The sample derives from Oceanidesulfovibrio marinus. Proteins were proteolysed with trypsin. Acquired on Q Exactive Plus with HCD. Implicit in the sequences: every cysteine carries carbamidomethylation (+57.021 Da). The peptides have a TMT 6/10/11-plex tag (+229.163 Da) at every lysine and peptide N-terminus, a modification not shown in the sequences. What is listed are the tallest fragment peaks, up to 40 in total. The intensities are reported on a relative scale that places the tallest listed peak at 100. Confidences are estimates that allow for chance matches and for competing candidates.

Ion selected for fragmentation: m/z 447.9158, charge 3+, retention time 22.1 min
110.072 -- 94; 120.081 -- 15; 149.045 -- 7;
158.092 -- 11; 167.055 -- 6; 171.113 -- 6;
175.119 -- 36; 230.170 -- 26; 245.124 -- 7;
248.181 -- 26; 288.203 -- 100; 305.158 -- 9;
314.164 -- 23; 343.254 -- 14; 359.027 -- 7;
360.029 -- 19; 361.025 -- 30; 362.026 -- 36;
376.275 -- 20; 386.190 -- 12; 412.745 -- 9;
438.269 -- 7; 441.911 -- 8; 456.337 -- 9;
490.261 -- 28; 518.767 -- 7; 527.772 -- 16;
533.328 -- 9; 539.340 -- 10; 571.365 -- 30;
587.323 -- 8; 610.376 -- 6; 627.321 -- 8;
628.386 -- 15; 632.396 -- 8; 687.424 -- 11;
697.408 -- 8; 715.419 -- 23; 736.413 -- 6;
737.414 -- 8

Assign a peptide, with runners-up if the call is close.
ILDGSHSDLR
Match confidence: 0.99

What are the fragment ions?
immonium H: 110.072
y1-NH3: 158.092
y1: 175.119
tag ion: 230.170
y2: 288.203
y5-H2O 2+: 305.158
y5 2+: 314.164
b1: 343.254
y7 2+: 386.190
precursor-H2O 3+: 441.911
b2: 456.337
y4: 490.261
b8-H2O 2+: 518.767
b8 2+: 527.772
b3: 571.365
b4-H2O: 610.376
y5: 627.321
b4: 628.386
a5: 687.424
b5-H2O: 697.408
b5: 715.419

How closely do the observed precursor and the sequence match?
Compared with the calculated m/z (447.9156), the error amounts to +0.3 ppm.

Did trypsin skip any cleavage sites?
Zero missed sites.

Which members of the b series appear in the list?
b1, b2, b3, b4, b5 and b8.

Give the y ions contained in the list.
y1, y2, y4, y5 and y7.